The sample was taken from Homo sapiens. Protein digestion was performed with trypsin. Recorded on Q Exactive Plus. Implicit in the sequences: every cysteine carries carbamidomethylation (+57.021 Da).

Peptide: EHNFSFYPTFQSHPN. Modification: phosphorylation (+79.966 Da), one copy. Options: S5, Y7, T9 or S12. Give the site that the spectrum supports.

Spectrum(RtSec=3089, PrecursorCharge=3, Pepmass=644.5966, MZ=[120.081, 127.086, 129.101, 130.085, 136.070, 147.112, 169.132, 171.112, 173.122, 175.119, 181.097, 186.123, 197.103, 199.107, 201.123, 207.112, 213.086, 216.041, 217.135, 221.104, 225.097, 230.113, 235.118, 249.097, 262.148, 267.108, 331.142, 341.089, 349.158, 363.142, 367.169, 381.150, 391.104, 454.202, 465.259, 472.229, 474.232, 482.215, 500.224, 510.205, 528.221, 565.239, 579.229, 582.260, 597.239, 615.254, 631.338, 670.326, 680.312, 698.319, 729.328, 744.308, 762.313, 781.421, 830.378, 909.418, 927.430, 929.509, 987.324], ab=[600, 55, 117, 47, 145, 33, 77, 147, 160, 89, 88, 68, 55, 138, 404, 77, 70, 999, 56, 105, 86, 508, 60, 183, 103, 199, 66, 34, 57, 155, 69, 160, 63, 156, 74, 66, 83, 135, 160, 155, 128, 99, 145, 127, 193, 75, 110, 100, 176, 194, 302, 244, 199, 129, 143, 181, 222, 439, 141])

There is a fit between b5 at 615.254 and b6 at 762.313 and Y7, and none between b5 at 615.254 and b6 at 762.313 and S5. Putting the modification on Y7 matches y7 at 830.378 and y8 at 927.430; putting it on T9 does not. The ion evidence from y4 at 454.202, y6 at 729.328 and y8 at 927.430 matches a modified Y7 and not a modification on S12. The modification lies on Y7, hence EHNFSFY(ph)PTFQSHPN.

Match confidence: 90%
Alternatives: EHNFS(ph)FYPTFQSHPN (prob. 5%)
What each peak is, assuming the first:
120.081,imm. F
171.112,internal-PT-CO
181.097,internal-PT-H2O
197.103,internal-SH-CO
199.107,internal-PT
213.086,y2-NH3
216.041,imm. Y(ph)
225.097,internal-SH
230.113,y2
235.118,internal-HP
249.097,b2-H2O
267.108,b2
341.089,internal-Y(ph)P
349.158,y3-H2O
363.142,b3-H2O
367.169,y3
381.150,b3
391.104,internal-FY(ph)
454.202,y4
474.232,internal-PTFQ
500.224,a4
510.205,b4-H2O
528.221,b4
565.239,y5-NH3
582.260,y5
597.239,b5-H2O
615.254,b5
698.319,internal-PTFQSH
729.328,y6
744.308,b6-H2O
762.313,b6
830.378,y7
909.418,y8-H2O
927.430,y8